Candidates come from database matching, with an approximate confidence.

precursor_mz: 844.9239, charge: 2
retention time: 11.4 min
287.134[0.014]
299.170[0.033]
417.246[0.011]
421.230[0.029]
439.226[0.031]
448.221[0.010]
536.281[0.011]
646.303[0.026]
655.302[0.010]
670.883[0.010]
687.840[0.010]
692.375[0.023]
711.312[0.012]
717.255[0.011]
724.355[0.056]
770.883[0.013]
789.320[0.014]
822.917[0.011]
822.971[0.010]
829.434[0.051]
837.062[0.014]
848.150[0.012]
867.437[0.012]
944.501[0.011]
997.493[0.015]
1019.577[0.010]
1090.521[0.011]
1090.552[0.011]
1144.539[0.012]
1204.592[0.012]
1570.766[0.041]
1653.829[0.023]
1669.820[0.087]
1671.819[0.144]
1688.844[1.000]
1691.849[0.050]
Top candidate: (cam)-ALGVSNFNHFQIER
Match probability: 35%
Other candidates: none in contention
Neutral mass: 1687.833 Da
Fragment matches:
* 287.13 = y2-NH3
* 299.17 = b3
* 417.25 = y3
* 646.30 = y10^2
* 692.38 = y5
* 724.36 = y12^2
* 829.43 = y6
* 997.49 = b9
* 1090.55 = y8
* 1144.54 = b10
* 1204.59 = y9
* 1688.84 = p

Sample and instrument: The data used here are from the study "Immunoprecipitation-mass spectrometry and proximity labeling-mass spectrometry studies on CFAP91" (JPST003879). Species: Mus musculus. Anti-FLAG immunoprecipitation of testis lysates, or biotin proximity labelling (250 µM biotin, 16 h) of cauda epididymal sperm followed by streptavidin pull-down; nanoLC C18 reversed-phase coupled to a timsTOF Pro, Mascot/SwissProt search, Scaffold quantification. The proteins had been digested by trypsin.